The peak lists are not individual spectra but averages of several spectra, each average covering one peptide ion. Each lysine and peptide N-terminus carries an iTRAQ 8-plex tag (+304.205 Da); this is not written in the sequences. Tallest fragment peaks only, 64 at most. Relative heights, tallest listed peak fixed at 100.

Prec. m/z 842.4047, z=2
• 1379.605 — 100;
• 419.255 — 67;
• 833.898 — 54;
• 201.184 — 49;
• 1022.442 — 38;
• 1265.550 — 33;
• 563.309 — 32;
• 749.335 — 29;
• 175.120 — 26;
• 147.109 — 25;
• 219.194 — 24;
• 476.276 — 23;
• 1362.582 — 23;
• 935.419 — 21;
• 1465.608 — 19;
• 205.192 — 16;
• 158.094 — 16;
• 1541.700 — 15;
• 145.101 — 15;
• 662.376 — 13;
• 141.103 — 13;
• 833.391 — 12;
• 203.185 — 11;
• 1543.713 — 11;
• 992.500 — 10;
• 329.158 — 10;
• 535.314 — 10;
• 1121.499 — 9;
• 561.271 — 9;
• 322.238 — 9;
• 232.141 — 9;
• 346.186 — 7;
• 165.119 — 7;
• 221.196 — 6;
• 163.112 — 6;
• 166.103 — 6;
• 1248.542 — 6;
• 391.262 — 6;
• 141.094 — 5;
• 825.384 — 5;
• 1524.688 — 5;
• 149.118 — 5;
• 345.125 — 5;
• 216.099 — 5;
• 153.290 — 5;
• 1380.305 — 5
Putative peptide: NGSVSGEGMTNNGR, 99%
Modified residues: only the fixed ones | Elemental formula: C58[13C]7H110N23[15N]O26S | Matched intensity: 51%
Peak identities: 158.094 [y1-NH3], 175.120 [y1], 216.099 [int. TN], 232.141 [y2], 329.158 [y3-NH3], 346.186 [y3], 391.262 [a1], 419.255 [b1], 476.276 [b2], 535.314 [a3], 561.271 [y5], 563.309 [b3], 662.376 [b4], 749.335 [y7], 833.391 [p-H2O^2+], 833.898 [p-NH3^2+], 992.500 [b8], 1022.442 [y10], 1121.499 [y11], 1248.542 [y13-NH3], 1265.550 [y13]

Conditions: Sample source (organism): Escherichia coli. Spectra were acquired by HCD fragmentation.